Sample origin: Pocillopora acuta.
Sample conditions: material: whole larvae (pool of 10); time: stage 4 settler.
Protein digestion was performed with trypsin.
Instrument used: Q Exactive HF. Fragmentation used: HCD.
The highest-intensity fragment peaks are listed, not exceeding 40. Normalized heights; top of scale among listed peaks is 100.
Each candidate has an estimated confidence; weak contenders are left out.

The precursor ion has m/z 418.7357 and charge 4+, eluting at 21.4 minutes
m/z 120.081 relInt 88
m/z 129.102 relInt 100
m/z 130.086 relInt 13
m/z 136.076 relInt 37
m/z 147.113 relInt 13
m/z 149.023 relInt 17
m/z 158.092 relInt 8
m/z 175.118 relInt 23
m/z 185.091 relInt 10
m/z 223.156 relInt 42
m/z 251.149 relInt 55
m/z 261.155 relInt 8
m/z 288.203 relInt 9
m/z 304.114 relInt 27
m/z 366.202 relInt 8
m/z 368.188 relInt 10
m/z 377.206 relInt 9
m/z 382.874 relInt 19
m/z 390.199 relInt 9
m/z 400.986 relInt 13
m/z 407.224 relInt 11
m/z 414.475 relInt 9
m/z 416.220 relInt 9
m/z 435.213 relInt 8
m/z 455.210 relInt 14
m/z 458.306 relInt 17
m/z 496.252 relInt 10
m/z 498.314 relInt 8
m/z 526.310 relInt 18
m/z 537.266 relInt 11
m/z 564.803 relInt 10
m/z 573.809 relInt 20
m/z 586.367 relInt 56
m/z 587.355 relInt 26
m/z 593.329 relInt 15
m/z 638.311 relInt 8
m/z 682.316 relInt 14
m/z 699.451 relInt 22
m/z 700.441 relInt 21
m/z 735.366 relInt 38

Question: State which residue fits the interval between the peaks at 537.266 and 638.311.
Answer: Observed 101.045, residue mass 101.048, matched to threonine (T).

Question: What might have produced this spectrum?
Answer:
* FKLHPSVKPTFEGGK - 99%

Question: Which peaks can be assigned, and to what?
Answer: [(129.10, "y1-H2O"), (120.08, "immonium F"), (735.37, "y7"), (573.81, "y11²⁺"), (382.87, "y11³⁺"), (526.31, "b4"), (147.11, "y1"), (130.09, "y1-NH3"), (537.27, "y5"), (564.80, "y11-H2O²⁺"), (368.19, "y7²⁺"), (390.20, "y4"), (414.48, "parent-NH3⁴⁺"), (638.31, "y6"), (261.16, "y3")]